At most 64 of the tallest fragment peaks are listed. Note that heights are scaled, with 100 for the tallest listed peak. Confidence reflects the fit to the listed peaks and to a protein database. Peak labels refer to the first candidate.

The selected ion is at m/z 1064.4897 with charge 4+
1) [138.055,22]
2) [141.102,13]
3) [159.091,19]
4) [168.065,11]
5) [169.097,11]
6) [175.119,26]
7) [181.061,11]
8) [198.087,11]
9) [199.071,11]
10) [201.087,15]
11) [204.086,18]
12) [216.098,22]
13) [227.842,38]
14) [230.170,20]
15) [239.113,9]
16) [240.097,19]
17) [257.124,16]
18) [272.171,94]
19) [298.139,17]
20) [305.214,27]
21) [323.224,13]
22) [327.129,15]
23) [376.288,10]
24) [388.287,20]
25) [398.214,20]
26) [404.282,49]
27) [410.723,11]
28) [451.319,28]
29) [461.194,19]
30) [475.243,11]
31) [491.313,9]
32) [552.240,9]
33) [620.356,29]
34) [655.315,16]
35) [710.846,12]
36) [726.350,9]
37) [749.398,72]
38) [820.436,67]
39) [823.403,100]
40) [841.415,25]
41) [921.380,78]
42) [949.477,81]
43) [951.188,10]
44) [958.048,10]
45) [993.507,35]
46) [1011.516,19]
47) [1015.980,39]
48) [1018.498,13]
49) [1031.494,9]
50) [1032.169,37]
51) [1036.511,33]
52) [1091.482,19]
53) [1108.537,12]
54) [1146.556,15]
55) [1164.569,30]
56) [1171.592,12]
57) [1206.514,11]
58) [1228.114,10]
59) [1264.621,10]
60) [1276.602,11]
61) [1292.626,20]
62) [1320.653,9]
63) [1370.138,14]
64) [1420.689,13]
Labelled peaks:
m/z 175.119: y1
m/z 272.171: y2
m/z 921.380: y8
m/z 461.194: y8 2+
m/z 1091.482: y10
m/z 404.282: b1
m/z 491.313: b2
m/z 620.356: b3
m/z 749.398: b4
m/z 820.436: b5
m/z 949.477: b6
m/z 1036.511: b7
m/z 1164.569: b8
m/z 1292.626: b9
m/z 1420.689: b10
m/z 1171.592: b15 2+
m/z 1264.621: b17 2+
m/z 398.214: y4-H3PO4
m/z 655.315: y6-H3PO4
m/z 726.350: y7-H3PO4
m/z 823.403: y8-H3PO4
m/z 993.507: y10-H3PO4
m/z 1018.498: b7-H2O
m/z 1146.556: b8-H2O
m/z 376.288: a1
m/z 141.102: int PA-CO
m/z 169.097: int PA
m/z 198.087: int SQ-H2O
m/z 201.087: int EA
m/z 216.098: int SQ
m/z 257.124: int QQ
m/z 298.139: int PAE
m/z 159.091: imm(W)
m/z 305.214: cleaved tag
Possible sequences:
* [+304.2071]-VSEEAESQQQWDTSK[+304.2071]GEQVS[+79.9663]QNGLPAEQGS[+79.9663]PR (confidence 0.95)
Mods: a TMTpro tag on the N-terminus, a TMTpro tag on K15, phosphorylation on S20 and phosphorylation on S30; Intensity explained: 68%; Bonds covered: 16 of 31; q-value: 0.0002; Organism: Homo sapiens; Observed mass: 4253.930 Da

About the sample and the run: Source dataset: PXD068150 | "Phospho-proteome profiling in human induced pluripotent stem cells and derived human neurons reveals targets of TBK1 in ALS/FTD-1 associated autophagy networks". Taxon: Homo sapiens. Recorded for this sample: method: TMTpro 18-plex, Orbitrap HCD MS2. Protease: trypsin. How were the ions fragmented? By HCD.